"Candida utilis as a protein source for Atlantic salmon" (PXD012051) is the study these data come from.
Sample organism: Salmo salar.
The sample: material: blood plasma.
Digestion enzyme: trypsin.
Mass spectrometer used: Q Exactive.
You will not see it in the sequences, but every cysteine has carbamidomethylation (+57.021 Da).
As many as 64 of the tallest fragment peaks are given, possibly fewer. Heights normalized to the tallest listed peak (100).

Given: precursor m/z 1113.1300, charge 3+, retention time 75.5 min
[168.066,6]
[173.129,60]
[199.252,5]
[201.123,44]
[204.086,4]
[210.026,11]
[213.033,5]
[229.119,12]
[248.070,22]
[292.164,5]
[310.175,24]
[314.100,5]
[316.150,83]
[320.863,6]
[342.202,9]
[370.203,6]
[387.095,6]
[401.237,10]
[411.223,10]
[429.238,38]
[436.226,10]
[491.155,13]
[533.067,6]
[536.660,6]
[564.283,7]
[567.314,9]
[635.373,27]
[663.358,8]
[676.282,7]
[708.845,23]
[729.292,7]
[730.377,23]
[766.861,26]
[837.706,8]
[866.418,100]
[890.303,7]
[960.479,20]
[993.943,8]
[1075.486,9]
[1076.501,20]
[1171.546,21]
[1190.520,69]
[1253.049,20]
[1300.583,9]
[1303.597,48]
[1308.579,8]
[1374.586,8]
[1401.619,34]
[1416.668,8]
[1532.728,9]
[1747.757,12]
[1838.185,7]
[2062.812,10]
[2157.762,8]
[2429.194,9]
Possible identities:
1) SCQDVDECVTGTHTCSVTESCFNVQGGFR, 0.90
PTMs: only the fixed ones
Formula: C133H205N41O52S4
Calculated monoisotopic mass: 3336.3540 Da
Error: +4.2 ppm
Bond coverage: 10 of 28
Annotated peaks: b2 248.07, y4 436.23, b4 491.16, y5 564.28, y6 663.36, y10 1171.55, y11 1300.58, y24++ 1374.59, y12 1401.62, y15 1747.76